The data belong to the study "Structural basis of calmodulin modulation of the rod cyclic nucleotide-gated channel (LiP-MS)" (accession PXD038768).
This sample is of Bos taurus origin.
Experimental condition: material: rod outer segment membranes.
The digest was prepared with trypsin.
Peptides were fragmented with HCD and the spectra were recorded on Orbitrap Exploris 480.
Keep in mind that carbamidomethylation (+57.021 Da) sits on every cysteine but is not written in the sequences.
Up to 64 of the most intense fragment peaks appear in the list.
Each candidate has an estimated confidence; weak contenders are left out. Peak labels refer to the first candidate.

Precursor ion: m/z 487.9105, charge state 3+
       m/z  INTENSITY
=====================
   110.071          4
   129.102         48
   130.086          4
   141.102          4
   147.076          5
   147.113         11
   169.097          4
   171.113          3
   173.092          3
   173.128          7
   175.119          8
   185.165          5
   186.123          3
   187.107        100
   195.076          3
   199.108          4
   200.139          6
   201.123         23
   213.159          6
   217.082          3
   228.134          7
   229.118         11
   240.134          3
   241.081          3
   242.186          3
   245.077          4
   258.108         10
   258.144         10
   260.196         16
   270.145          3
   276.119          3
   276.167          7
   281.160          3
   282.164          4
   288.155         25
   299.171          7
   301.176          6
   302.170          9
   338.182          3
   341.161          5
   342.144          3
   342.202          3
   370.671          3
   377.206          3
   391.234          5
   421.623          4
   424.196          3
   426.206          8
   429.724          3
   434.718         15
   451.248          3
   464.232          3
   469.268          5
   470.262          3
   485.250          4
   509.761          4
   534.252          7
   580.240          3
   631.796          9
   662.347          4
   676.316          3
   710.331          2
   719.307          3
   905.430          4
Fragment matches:
m/z 631.796: y10++
m/z 175.119: y1
m/z 534.252: y4
m/z 276.167: y2
m/z 200.139: b2
m/z 662.347: y5
m/z 905.430: y7
m/z 509.761: y8++
m/z 270.145: b5-H2O++
m/z 464.232: y11+++
ID: AKDELNEKEETR (90%)
PTMs: none
Calculated monoisotopic mass: 1460.7107 Da
Mass error: -0.7 ppm
Bond coverage: 8 of 11
Protein match: Retinaldehyde-binding protein 1 (RLBP1, P10123)
Residues: 48-59
Residues the ladder does not order: D3-E4, N6-E7